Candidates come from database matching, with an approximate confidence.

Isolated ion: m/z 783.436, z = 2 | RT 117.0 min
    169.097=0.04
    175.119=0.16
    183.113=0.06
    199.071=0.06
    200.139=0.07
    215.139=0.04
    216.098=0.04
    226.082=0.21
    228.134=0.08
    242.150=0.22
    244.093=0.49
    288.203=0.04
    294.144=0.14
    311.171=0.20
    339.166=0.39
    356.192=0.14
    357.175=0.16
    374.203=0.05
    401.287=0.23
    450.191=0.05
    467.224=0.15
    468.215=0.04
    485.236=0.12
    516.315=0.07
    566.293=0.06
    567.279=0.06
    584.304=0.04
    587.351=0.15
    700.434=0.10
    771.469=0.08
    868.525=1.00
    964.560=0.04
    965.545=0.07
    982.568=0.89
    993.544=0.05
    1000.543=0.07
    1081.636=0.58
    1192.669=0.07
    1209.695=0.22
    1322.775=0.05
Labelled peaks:
ion	m/z
y1+ +R	175.119
y2+ +L	288.203
y3+ +L	401.287
y4+ +D	516.315
y5+ +A	587.351
y6+ +L	700.434
y7+ +A	771.469
y8+ +P	868.525
y9+ +N	982.568
y10+ +V	1081.636
y11+ +Q	1209.695
y12+ +L	1322.775
b2+ +EN	244.093
b3+ +L	357.175
b4+ +Q	485.236
b5+ +V	584.304
y9-H2O+	964.560
y9-NH3+	965.545
y11-NH3+	1192.669
b2-H2O+	226.082
b3-H2O+	339.166
b4-H2O+	467.224
b5-H2O+	566.293
b5-NH3+	567.279
a2+	216.098
int PA	169.097
int NL-CO	200.139
int NL	228.134
int LQ	242.150
int VNP	311.171
int NLQ	356.192
Peptide call: ENLQVNPALADLLR
Certainty: 0.99
Explained intensity: 92%
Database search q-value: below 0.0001
From protein: Ribonuclease D (rnd, Q5LRG1)
Taxon: Ruegeria pomeroyi
Precursor neutral mass: 1564.857 Da

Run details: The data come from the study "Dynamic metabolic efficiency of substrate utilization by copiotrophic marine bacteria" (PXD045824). Species in the dataset: Alteromonas macleodii and Ruegeria pomeroyi DSS-3. Sample conditions: strain: DSS-3; material: cells; medium: acetate. The peptides come from proteins digested with trypsin. The peptides were measured on Orbitrap Fusion.